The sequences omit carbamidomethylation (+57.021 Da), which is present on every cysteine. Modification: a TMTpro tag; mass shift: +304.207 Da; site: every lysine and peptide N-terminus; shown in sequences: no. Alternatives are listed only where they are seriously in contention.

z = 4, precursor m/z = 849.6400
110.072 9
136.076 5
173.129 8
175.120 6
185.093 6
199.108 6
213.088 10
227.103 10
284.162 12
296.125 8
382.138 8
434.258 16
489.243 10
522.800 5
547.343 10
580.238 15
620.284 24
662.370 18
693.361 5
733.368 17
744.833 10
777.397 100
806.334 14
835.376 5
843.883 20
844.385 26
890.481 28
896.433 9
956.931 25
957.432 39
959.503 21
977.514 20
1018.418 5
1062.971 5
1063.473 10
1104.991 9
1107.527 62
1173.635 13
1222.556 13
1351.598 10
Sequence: ELDDISLT(+79.97)PDPEPTHEDPNYLMANER
Chance of being right: 0.98
Mods: phosphorylation on T8
Molecular formula: C136[13C]7H221N34[15N]2O55PS
Error: +2.1 ppm
Explained intensity: 90%
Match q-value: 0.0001
Precursor neutral mass: 3394.531 Da
Identified fragments: y1 at 175.120, y4 at 489.243, y5 at 620.284, y6 at 733.368, y7 at 896.433, y9 at 1107.527, y10 at 1222.556, y11 at 1351.598, y12++ at 744.833, y14++ at 843.883, y16++ at 956.931, y18++ at 1062.971, b1 at 434.258, b2 at 547.343, b3 at 662.370, b4 at 777.397, b5 at 890.481, b6 at 977.514, y14-NH3++ at 835.376, b6-H2O at 959.503, b8-H3PO4 at 1173.635, internal-PD-CO at 185.093, internal-PT at 199.108, internal-PD at 213.088, internal-PE at 227.103, internal-SLT(+79.97) at 382.138, internal-PTHED at 580.238, H immonium at 110.072, Y immonium at 136.076, y14++ M+1 at 844.385, y16++ M+1 at 957.432, y18++ M+1 at 1063.473

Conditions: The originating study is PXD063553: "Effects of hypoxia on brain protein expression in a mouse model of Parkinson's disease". Sample species: Mus musculus. The proteins were cleaved with trypsin. Fragmentation = HCD.